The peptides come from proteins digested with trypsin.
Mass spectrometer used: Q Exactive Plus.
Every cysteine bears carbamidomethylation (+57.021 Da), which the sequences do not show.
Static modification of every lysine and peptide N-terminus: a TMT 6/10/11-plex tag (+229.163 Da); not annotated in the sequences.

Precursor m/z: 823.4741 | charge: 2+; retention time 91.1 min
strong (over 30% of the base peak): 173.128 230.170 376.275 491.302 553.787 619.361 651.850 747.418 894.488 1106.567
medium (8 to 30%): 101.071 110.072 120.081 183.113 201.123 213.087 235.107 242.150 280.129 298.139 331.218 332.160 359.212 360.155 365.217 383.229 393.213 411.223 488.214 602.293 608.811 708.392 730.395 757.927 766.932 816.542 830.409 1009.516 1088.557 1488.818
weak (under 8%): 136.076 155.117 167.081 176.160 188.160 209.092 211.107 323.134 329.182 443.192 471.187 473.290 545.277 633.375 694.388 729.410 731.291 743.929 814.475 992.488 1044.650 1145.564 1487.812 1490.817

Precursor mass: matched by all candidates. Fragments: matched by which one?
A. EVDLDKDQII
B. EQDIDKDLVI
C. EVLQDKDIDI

B
b and y ions that find a matching peak: 2 for A, 8 for B and 2 for C.

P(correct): 0.99
Assignments: 816.542 y5; 1044.650 y7 +ID; 359.212 b1 +E; 602.293 b3 +QD; 830.409 b5 +ID; 651.850 b7++ +KD; 708.392 b8++ +L; 757.927 b9++ +V; 331.218 a1; 814.475 precursor-H2O++; 101.071 Imm-Q; 230.170 whole tag